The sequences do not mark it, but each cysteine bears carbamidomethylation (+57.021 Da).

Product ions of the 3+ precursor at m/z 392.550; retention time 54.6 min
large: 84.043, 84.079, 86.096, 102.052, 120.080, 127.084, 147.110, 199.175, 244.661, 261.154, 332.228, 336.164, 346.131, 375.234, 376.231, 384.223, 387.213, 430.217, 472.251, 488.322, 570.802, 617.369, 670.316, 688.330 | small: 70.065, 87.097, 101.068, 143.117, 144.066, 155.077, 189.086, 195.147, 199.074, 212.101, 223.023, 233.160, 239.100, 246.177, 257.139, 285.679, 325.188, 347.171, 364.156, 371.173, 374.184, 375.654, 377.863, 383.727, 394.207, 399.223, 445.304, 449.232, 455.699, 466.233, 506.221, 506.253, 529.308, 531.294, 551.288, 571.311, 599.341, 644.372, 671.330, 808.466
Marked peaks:
- 147.110: y1 +K
- 375.234: y3 +GK[+43.0058]
- 488.322: y4 +I
- 244.661: y4^2
- 617.369: y5 +E
- 212.101: b3 +GPG
- 325.188: b4 +L
- 472.251: b5 +F
- 688.330: b7 +SE
- 599.341: y5-H2O
- 670.316: b7-H2O
- 127.084: a2
- 70.065: P immonium
- 84.043: E-H2O immonium
- 86.096: L/I immonium
- 120.080: F immonium
- 87.097: L/I immonium iso1
Putative peptide: GPGLFSEIGK[+43.0058]K
Conf.: 70%
Alternative assignments: GPGLFSEIGKK[+43.0058] (prob. 20%)
Precursor neutral mass: 1174.628 Da

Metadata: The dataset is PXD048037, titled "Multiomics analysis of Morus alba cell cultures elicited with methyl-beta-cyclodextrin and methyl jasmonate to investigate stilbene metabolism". The sample comes from Morus alba. Recorded for this sample: material: suspension culture cells; extract: total protein, phenol extraction, tryptic digest. Proteins were proteolysed with trypsin. Recorded with CID fragmentation (instrument: 6550 iFunnel Q-TOF LC/MS).